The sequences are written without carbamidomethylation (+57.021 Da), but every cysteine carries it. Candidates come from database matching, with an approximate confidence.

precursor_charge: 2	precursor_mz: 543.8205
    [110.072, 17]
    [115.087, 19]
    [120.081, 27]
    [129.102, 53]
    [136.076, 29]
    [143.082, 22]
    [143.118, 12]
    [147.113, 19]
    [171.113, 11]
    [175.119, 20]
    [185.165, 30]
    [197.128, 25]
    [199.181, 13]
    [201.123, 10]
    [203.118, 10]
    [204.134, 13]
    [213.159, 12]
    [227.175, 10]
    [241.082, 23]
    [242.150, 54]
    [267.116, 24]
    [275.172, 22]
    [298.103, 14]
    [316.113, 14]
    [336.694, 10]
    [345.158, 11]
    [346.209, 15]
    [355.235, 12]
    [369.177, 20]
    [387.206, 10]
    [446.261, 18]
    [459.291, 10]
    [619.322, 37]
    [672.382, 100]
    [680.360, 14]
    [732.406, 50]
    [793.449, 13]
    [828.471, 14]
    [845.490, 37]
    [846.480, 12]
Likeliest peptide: AAVLLCLAAGK [confident]
Mods: only the fixed ones
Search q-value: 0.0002
Protein: Trans-1,2-dihydrobenzene-1,2-diol dehydrogenase (BAX, A0ABI7Y9R1)
Residues: 81-91
Organism: Felis catus
Observed mass: 1085.626 Da
Order taken from the database: none
Ions assigned:
    [110.072, 17] "unassigned"
    [115.087, 19] "a2"
    [120.081, 27] "unassigned"
    [129.102, 53] "y1-18"
    [136.076, 29] "unassigned"
    [143.082, 22] "b2"
    [143.118, 12] "unassigned"
    [147.113, 19] "y1"
    [171.113, 11] "unassigned"
    [175.119, 20] "unassigned"
    [185.165, 30] "unassigned"
    [197.128, 25] "unassigned"
    [199.181, 13] "unassigned"
    [201.123, 10] "unassigned"
    [203.118, 10] "unassigned"
    [204.134, 13] "y2"
    [213.159, 12] "unassigned"
    [227.175, 10] "unassigned"
    [241.082, 23] "unassigned"
    [242.150, 54] "b3"
    [267.116, 24] "unassigned"
    [275.172, 22] "y3"
    [298.103, 14] "unassigned"
    [316.113, 14] "unassigned"
    [336.694, 10] "unassigned"
    [345.158, 11] "int CLA"
    [346.209, 15] "y4"
    [355.235, 12] "b4"
    [369.177, 20] "unassigned"
    [387.206, 10] "int LLC"
    [446.261, 18] "unassigned"
    [459.291, 10] "y5"
    [619.322, 37] "y6"
    [672.382, 100] "unassigned"
    [680.360, 14] "unassigned"
    [732.406, 50] "y7"
    [793.449, 13] "unassigned"
    [828.471, 14] "y8-17"
    [845.490, 37] "y8"
    [846.480, 12] "unassigned"

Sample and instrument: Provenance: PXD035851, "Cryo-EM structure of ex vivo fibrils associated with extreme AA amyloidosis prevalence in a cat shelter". Source species: Felis catus. Sample details: strain: domestic short hair; material: kidney; health: AA amyloidosis with renal failure; setting: animal shelter. Digestion enzyme: trypsin. Acquisition: HCD on Q Exactive.